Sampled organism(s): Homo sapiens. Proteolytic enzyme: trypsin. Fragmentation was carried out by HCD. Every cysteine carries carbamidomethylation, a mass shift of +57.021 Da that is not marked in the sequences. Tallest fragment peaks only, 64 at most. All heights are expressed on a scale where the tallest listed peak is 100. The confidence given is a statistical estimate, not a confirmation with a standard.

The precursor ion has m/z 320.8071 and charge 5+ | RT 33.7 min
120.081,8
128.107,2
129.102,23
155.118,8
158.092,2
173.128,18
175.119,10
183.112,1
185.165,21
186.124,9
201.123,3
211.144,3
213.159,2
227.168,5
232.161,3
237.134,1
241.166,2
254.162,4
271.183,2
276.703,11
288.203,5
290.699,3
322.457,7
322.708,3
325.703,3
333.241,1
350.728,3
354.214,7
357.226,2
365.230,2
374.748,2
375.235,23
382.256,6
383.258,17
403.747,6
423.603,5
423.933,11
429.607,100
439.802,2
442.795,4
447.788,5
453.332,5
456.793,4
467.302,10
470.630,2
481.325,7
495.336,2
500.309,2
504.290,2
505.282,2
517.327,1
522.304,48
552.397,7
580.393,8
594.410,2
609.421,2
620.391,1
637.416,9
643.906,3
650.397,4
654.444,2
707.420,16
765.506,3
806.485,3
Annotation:
175.12: y1
288.20: y2
375.24: y3
522.30: y4
650.40: y5
325.70: y5++
707.42: y6
354.21: y6++
806.49: y7
403.75: y7++
517.33: y9++
643.91: y11++
429.61: y11+++
467.30: y12+++
201.12: b2
158.09: y1-NH3
357.23: y3-H2O
504.29: y4-H2O
505.28: y4-NH3
183.11: b2-H2O
173.13: a2
185.17: internal VI-CO
186.12: internal GK
211.14: internal IP
213.16: internal VI
254.16: internal PR
382.26: internal PRK
481.33: internal PRKV
580.39: internal PRKVV
637.42: internal PRKVVG
120.08: immonium F
Best match: TVIPRKVVGKFSIR [firm]
Elemental formula: C74H130N22O17; Calculated monoisotopic mass: 1598.9984 Da; Error: +0.4 ppm; Explained intensity: 70%; Bond coverage: 10 of 13; Species: Homo sapiens; Precursor neutral mass: 1598.999 Da; Residues the ladder does not order: T1-V2, P4-R5, K6-V7